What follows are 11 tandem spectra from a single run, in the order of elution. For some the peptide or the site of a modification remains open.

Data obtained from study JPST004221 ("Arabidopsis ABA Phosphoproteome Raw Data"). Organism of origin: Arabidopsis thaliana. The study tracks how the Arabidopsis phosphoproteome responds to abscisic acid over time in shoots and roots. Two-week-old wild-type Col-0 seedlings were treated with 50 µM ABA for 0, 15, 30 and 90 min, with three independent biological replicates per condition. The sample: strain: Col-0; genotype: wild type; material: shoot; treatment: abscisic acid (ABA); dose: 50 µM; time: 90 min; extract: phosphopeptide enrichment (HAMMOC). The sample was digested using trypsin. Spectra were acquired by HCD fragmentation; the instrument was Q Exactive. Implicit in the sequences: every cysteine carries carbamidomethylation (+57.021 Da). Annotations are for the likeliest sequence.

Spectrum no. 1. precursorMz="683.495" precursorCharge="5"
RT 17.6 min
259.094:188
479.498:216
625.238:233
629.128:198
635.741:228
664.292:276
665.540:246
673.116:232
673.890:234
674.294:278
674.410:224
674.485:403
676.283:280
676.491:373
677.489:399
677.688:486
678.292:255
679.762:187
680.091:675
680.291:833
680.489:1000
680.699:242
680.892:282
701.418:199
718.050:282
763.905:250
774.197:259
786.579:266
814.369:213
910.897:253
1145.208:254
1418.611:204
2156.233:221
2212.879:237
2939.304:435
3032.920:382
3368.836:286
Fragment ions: none made
Candidates: unassigned
Neutral mass: 3412.439 Da

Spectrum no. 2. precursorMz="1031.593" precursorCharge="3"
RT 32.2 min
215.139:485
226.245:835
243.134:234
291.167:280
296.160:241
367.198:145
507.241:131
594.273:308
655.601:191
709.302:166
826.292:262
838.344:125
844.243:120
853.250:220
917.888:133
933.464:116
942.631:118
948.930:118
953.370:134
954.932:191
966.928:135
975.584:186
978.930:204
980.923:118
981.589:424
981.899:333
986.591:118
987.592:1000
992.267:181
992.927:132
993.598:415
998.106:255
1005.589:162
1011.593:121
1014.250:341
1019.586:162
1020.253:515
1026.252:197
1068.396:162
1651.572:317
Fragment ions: none made
Candidates: no peptide assigned
Neutral mass: 3091.757 Da

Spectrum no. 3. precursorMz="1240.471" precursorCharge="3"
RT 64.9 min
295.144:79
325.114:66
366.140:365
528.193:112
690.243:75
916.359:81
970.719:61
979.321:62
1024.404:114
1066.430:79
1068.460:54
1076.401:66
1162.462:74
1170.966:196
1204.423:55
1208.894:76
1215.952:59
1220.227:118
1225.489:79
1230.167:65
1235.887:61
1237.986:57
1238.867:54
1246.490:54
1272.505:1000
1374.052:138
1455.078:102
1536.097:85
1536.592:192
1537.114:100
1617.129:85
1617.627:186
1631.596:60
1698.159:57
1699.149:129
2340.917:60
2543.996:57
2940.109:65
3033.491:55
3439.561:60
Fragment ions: none made
Candidates: no confident match
Neutral mass: 3718.391 Da

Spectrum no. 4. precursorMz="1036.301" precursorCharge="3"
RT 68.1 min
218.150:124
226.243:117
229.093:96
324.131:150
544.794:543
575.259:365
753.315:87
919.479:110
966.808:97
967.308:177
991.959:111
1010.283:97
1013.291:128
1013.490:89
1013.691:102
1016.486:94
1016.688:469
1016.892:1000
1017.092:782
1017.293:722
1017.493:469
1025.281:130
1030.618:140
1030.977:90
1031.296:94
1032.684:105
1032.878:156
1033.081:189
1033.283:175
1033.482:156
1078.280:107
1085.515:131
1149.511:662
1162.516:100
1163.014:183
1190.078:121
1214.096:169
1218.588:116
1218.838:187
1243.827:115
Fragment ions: none made
Candidates: unassigned
Neutral mass: 3105.881 Da

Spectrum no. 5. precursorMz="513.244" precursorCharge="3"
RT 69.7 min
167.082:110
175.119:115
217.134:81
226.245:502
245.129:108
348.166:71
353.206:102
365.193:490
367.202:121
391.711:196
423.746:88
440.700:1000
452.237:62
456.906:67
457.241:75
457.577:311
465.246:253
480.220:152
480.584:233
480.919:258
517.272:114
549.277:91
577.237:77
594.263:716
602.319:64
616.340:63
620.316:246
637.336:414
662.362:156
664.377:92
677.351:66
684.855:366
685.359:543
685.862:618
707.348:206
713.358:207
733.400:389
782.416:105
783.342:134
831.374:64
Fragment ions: none made
Candidates: not identified
Neutral mass: 1536.710 Da

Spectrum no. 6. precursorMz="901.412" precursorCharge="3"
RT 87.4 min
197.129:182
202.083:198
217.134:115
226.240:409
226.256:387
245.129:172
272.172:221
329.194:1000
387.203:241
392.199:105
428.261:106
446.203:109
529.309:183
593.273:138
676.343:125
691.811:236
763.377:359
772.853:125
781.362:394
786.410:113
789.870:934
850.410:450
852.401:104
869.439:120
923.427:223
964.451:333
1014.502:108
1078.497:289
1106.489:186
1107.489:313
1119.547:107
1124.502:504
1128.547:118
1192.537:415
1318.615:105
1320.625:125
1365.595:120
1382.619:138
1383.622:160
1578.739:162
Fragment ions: none made
Candidates: unassigned
Neutral mass: 2701.214 Da

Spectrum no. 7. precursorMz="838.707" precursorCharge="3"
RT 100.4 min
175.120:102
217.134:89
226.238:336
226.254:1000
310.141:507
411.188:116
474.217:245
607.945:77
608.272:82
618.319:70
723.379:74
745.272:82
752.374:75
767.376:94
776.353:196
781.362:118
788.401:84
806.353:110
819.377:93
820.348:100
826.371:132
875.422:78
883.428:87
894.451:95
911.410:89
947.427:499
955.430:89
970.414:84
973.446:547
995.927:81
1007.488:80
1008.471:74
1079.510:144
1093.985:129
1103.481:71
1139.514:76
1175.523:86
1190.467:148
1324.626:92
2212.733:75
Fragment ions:
m/z 310.141: y2 +YQ
m/z 411.188: y3 +T
m/z 826.371: b8
m/z 973.446: b9 +F
m/z 995.927: b20^2
m/z 955.430: b9-H2O
m/z 1139.514: b11-H3PO4
m/z 911.410: b19-H3PO4^2
m/z 1093.985: b22-H2O^2
m/z 1175.523: b23-H2O^2
Candidates: {"KEGGGYSFFPS(ph)PSANGAQGALTYQ": "medium", "KEGGGYSFFPSPS(ph)ANGAQGALTYQ": "very low"}
Neutral mass: 2513.099 Da

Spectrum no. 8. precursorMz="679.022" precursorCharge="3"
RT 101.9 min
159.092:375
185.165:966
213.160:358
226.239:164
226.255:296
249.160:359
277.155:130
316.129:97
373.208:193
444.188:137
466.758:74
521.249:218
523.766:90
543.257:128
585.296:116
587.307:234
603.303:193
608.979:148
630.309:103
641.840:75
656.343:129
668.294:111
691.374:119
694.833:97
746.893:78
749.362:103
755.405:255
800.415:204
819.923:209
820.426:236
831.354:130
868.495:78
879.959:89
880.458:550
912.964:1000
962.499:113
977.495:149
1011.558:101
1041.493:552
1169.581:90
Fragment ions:
m/z 373.208: y3 +PEK
m/z 630.309: y6 +AAD
m/z 800.415: y8 +GL
m/z 879.959: y17^2
m/z 277.155: b2 +LY
m/z 880.458: b17^2
m/z 249.160: a2
Candidates: {"LYPGGKFFDPLGLAADPEK": "low"}
Neutral mass: 2034.044 Da

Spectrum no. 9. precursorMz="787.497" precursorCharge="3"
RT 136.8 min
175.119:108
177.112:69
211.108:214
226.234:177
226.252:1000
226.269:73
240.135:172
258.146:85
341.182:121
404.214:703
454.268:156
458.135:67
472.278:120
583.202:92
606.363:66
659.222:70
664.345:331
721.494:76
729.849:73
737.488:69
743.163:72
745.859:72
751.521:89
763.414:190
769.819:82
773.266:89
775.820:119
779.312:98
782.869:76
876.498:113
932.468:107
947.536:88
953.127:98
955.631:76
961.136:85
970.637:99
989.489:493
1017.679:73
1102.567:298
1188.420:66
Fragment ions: none made
Candidates: no reliable match
Neutral mass: 2359.469 Da

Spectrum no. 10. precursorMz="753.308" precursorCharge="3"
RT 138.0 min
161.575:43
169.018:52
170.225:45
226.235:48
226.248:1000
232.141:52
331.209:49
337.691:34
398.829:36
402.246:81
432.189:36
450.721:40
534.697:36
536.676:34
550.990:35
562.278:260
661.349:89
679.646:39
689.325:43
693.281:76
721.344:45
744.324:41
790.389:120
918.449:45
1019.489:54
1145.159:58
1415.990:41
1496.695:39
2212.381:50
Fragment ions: none made
Candidates: unassigned
Neutral mass: 2256.902 Da

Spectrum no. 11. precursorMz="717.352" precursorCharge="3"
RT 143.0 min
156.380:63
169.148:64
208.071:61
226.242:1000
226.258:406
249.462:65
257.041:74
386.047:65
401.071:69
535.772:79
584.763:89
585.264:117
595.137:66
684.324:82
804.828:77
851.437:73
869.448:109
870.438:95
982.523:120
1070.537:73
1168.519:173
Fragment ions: none made
Candidates: no reliable match
Neutral mass: 2149.034 Da